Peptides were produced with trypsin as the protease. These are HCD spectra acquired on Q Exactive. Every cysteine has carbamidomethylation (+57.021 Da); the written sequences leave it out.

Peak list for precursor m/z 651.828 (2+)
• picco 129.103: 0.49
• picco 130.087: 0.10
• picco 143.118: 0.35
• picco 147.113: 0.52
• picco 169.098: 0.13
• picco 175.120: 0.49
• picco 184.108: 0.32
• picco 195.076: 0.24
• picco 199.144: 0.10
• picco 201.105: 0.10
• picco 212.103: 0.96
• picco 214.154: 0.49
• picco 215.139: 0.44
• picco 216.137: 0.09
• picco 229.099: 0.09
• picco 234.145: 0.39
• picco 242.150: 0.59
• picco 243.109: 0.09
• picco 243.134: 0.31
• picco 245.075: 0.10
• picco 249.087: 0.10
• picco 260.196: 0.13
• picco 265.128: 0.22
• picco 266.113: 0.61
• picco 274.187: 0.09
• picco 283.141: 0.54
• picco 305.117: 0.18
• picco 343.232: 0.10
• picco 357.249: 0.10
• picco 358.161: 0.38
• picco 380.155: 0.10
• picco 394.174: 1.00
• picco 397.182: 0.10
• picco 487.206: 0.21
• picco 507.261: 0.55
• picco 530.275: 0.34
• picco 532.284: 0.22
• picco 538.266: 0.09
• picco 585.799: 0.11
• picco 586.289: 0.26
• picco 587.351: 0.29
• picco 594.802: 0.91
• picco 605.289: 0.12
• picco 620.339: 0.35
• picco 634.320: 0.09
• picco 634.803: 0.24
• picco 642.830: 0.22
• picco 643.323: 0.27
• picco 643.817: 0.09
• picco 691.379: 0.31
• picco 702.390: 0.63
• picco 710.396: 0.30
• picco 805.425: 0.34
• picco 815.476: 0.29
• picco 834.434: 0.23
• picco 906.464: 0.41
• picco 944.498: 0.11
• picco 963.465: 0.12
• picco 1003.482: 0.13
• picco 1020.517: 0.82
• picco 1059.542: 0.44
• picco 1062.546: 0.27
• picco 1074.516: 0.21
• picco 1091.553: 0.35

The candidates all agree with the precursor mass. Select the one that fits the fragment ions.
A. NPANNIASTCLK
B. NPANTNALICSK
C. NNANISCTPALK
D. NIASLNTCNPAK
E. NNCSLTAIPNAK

NPANTNALICSK, candidate B. Compare the matched b and y ions: 9 for A, 14 for B, 3 for C, 3 for D and 2 for E.

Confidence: confident
Assignments:
y1: 147.113
y2: 234.145
y3: 394.174
y4: 507.261
y5: 620.339
y6: 691.379
y7: 805.425
y8: 906.464
y9: 1020.517
y10: 1091.553
y11(2+): 594.802
b2: 212.103
b3: 283.141
b4: 397.182
y1-H2O: 129.103
y1-NH3: 130.087
y2-H2O: 216.137
y9-NH3: 1003.482
y10-NH3: 1074.516
y11-H2O(2+): 585.799
y11-NH3(2+): 586.289
b2-NH3: 195.076
b3-H2O: 265.128
b3-NH3: 266.113
b4-NH3: 380.155
a2: 184.108
p-H2O(2+): 642.830
p-NH3(2+): 643.323
int(PA): 169.098